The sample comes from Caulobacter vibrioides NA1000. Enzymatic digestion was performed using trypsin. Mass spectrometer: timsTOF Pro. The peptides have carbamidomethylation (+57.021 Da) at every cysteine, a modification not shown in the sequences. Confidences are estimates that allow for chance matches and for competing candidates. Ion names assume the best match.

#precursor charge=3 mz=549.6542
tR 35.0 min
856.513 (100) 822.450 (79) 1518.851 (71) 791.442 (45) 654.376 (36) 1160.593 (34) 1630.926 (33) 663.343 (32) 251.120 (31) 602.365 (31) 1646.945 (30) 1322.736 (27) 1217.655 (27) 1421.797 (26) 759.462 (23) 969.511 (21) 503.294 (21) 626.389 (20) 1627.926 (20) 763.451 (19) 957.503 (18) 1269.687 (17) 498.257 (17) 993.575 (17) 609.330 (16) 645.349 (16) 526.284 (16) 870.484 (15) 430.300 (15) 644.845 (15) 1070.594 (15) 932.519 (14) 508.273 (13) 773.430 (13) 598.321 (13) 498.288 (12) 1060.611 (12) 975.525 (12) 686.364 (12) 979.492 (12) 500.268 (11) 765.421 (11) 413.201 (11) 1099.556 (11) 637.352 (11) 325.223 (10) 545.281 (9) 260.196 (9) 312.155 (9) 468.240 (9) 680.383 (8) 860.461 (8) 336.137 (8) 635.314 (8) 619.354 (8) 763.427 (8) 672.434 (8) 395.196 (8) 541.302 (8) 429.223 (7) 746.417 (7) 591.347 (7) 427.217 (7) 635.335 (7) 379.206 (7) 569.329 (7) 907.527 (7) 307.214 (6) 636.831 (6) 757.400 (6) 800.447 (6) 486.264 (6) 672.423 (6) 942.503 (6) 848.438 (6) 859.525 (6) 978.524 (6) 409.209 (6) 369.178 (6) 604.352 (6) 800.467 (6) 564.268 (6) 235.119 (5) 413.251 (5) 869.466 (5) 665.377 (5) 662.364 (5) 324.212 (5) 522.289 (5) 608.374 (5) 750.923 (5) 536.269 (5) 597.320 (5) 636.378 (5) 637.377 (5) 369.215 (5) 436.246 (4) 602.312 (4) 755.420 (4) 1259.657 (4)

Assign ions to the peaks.
260.196 = y2, 307.214 = b3-H2O, 312.155 = internal-PVD, 325.223 = b3, 413.201 = internal-PVDT, 427.217 = internal-PSLE, 430.300 = y4, 498.257 = internal-PSLEA, 526.284 = internal-PVDTL, 541.302 = b5, 597.320 = internal-PSLEAV, 604.352 = y11++, 609.330 = b11++, 626.389 = a6, 636.378 = b6-H2O, 637.352 = b6-NH3, 644.845 = b12++, 645.349 = b12++ M+1, 654.376 = b6, 663.343 = internal-PVDTLH, 672.434 = y6, 750.923 = b14++, 759.462 = y7, 763.451 = a7, 773.430 = b7-H2O, 791.442 = b7, 856.513 = y8, 870.484 = b8-H2O, 957.503 = b9-H2O, 975.525 = b9, 993.575 = y9, 1070.594 = b10-H2O, 1217.655 = b11, 1322.736 = y12, 1421.797 = y13, 1518.851 = y14, 1646.945 = precursor

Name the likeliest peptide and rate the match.
KPVDTLHPSLEAVLK
Posterior probability: 0.99
Other possibilities: none in contention